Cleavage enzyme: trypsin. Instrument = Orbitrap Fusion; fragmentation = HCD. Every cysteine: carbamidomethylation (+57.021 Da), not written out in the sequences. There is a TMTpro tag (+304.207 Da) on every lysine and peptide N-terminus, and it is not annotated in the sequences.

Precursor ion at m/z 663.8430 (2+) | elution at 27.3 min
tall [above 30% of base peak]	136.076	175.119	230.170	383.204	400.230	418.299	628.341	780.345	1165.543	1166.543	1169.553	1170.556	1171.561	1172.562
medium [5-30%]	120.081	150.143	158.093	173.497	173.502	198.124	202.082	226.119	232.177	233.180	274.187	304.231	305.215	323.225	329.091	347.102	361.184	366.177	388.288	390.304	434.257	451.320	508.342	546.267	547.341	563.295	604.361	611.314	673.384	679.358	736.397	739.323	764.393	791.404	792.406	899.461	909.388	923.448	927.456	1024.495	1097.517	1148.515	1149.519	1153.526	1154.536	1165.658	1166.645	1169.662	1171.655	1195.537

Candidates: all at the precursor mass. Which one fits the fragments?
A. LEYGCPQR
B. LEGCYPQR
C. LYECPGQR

Best fit: B
Matched b and y ions stand at 8 for A, 10 for B and 4 for C.

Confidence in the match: 0.99
Matched peaks: 136.076 = Imm-Y, 158.093 = y1-NH3, 175.119 = y1, 305.215 = whole tag, 329.091 = int. EGC-H2O, 347.102 = int. EGC, 383.204 = y3-NH3, 390.304 = a1, 400.230 = y3, 418.299 = b1, 546.267 = y4-NH3, 547.341 = b2, 563.295 = y4, 604.361 = b3, 736.397 = a4, 764.393 = b4, 780.345 = y6, 899.461 = a5, 909.388 = y7, 927.456 = b5